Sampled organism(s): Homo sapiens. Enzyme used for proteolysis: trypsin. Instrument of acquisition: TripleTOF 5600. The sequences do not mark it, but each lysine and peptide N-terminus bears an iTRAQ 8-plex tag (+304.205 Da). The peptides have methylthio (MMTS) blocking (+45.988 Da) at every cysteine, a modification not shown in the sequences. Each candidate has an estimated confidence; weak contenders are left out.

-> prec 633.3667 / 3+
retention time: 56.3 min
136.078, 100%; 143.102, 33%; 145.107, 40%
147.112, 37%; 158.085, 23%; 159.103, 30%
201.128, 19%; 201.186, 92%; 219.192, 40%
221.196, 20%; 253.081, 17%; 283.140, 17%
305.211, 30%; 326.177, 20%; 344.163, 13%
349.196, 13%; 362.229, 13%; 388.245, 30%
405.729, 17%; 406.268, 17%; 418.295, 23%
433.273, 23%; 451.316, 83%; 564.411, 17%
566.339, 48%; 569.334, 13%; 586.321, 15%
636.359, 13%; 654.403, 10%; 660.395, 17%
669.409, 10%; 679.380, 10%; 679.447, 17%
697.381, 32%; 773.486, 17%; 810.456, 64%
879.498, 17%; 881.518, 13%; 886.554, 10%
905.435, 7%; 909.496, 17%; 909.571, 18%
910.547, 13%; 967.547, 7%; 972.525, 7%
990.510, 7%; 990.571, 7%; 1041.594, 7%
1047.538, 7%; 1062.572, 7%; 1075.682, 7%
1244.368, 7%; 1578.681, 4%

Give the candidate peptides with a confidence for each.
* TYQLVYFLDK, probability 99%

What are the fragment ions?
immonium Y (136.078); whole tag (305.211); b1 (406.268); y1 (451.316); y2 (566.339); b2 (569.334); b3-H2O (679.380); b3 (697.381); b4 (810.456); y5-NH3 (972.525)

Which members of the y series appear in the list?
y1 and y2.

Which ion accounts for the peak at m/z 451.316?
Ion y1 is the peak at m/z 451.316: the last residue (K), charge 1+.

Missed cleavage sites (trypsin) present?
None present.

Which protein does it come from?
Aminopeptidase B (RNPEP, Q9H4A4), residues 532 to 541.